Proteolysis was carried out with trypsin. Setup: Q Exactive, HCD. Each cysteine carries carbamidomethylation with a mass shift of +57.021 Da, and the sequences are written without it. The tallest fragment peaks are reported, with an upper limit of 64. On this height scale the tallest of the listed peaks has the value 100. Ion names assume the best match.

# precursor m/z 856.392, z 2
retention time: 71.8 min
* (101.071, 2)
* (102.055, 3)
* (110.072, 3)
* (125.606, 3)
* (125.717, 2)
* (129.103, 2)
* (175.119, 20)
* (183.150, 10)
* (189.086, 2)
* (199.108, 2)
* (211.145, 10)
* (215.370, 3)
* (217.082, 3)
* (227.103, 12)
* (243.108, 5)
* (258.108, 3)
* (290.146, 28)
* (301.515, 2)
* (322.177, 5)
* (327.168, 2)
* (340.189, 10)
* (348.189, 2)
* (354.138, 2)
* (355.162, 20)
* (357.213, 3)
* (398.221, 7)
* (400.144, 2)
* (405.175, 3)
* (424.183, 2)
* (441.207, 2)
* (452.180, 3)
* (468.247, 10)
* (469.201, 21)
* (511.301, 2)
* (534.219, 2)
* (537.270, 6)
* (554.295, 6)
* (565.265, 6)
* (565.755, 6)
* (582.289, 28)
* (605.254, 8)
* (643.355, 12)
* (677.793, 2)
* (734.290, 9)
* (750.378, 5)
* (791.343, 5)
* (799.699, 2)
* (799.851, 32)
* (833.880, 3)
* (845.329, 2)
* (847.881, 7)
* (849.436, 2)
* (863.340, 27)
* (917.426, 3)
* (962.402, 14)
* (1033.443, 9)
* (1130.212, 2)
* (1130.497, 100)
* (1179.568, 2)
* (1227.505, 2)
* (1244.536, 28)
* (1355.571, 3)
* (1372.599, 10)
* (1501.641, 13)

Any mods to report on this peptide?
No reportable modification.

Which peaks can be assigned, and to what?
101.07 imm. Q
102.06 imm. E
175.12 y1
183.15 a2
199.11 internal PE-CO
211.15 b2
227.10 internal PE
243.11 internal QN
258.11 internal EQ
290.15 y2
322.18 b3-H2O
340.19 b3
355.16 internal PEQ
405.18 y3
468.25 b4
469.20 internal PEQN
534.22 y4
554.30 a5
565.27 b5-NH3
565.76 y10²⁺
582.29 b5
605.25 y5
677.79 y12-H2O²⁺
734.29 y6
750.38 b7
791.34 y14-NH3²⁺
799.85 y14²⁺
845.33 y7-H2O
847.88 parent-NH3²⁺
863.34 y7
962.40 y8
1033.44 y9
1130.50 y10
1227.51 y11-NH3
1244.54 y11
1355.57 y12-NH3
1372.60 y12
1501.64 y13

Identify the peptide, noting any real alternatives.
LPEQNPAVEEAEDDR
Posterior probability: 0.99

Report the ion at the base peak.
What appears at m/z 1130.497 is y10, namely the last 10 residues (PAVEEAEDDR), charge 1+.